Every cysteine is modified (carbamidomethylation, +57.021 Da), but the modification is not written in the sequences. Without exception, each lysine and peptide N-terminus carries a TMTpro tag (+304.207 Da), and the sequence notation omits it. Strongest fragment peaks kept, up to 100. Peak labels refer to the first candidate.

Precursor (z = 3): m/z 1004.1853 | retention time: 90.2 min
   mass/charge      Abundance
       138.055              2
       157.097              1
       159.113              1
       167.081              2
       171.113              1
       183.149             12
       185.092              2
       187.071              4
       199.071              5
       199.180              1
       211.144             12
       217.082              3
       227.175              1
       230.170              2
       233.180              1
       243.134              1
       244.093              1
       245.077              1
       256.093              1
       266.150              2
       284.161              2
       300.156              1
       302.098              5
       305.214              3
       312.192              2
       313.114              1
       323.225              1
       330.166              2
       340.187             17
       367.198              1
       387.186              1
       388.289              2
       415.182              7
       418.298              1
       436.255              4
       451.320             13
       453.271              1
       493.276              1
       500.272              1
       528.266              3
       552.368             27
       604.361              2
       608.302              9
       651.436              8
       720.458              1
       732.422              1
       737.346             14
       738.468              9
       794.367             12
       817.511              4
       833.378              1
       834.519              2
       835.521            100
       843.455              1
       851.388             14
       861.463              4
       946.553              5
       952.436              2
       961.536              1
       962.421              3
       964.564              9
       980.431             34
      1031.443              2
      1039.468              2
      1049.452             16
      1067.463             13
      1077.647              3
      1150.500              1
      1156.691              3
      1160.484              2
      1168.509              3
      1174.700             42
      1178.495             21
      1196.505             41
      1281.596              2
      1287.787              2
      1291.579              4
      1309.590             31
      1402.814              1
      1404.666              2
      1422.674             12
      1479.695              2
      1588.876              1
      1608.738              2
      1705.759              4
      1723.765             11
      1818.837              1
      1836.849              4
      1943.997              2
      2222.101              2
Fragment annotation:
y1 +K 451.320
y2 +T 552.368
y3 +V 651.436
y4 +S 738.468
y5 +P 835.521
y6 +E 964.564
y7 +L 1077.647
y8 +P 1174.700
y9 +L 1287.787
y10 +D 1402.814
y12 +GE 1588.876
b1 +M 436.255
b2 +G 493.276
b3 +D 608.302
b4 +E 737.346
b5 +G 794.367
b6 +G 851.388
b7 +E 980.431
b8 +S 1067.463
b9 +E 1196.505
b10 +L 1309.590
b11 +L 1422.674
b12 +G 1479.695
b13 +E 1608.738
b14 +D 1723.765
b15 +L 1836.849
y4-H2O 720.458
y5-H2O 817.511
y6-H2O 946.553
y8-H2O 1156.691
b6-H2O 833.378
b7-H2O 962.421
b8-H2O 1049.452
b9-H2O 1178.495
b10-H2O 1291.579
b11-H2O 1404.666
b14-H2O 1705.759
b15-H2O 1818.837
a7 952.436
a8 1039.468
a9 1168.509
a10 1281.596
int(PS-CO) 157.097
int(PS-H2O) 167.081
int(LG) 171.113
int(LP-CO) 183.149
int(PS) 185.092
int(EG) 187.071
int(ES-H2O) 199.071
int(LL-CO) 199.180
int(LP) 211.144
int(ES) 217.082
int(LL) 227.175
int(EL) 243.134
int(EGG) 244.093
int(DE) 245.077
int(PSV-H2O) 266.150
int(PSV) 284.161
int(LGE) 300.156
int(GDE) 302.098
int(SEL) 330.166
int(PLE) 340.187
int(LGED) 415.182
int(LPLE) 453.271
whole tag 305.214
Best candidate: MGDEGGESELLGEDLPLEPSVTK (prob. 99%)
Elemental formula: C117[13C]14H214N26[15N]4O47S; Error: -0.3 ppm; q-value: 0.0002; Source protein: C-Jun-amino-terminal kinase-interacting protein 4 (Spag9, A0A0G2K6E8); Protein positions: 1300-1322; Neutral mass: 3009.534 Da

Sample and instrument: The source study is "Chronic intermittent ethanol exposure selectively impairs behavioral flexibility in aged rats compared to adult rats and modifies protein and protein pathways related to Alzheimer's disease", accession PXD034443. The sample was obtained from Rattus norvegicus. Recorded for this sample: material: hippocampus; time: aged (70 weeks old at start); tmt mix: ethanol gavage and water gavage rats; fraction: 11. Proteins were digested with trypsin. Measurements were performed with Q Exactive HF as the instrument.